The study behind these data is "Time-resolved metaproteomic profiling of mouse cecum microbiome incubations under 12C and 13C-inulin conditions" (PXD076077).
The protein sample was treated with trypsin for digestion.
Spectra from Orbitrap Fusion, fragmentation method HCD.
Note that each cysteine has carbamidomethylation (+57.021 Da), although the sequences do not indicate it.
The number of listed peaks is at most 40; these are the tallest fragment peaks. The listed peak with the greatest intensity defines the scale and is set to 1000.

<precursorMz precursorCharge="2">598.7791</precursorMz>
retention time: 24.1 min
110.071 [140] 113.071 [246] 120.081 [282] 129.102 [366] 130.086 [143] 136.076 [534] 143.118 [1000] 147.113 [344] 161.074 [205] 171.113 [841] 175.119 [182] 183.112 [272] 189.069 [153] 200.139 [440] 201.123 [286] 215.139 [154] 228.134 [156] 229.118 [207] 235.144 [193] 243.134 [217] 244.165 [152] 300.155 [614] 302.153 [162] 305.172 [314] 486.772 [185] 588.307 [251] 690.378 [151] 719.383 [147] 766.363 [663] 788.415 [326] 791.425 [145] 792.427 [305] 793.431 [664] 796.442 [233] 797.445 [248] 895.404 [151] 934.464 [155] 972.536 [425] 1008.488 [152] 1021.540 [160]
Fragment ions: 147.113 (y1) | 766.363 (y6) | 895.404 (y7) | 1008.488 (y8) | 189.069 (b2) | 302.153 (b3) | 129.102 (y1-18) | 130.086 (y1-17) | 161.074 (a2) | 136.076 (imm. Y)
Ranked matches:
#1 GMLEPTYEEK (prob. 90%)
Modifications: none; Elemental formula: C52H81N11O19S; Precursor mass error: +0.5 ppm; Bond coverage: 4 of 9; Precursor neutral mass: 1195.544 Da; Order not fixed by the main ion series: G1-M2, P5-E9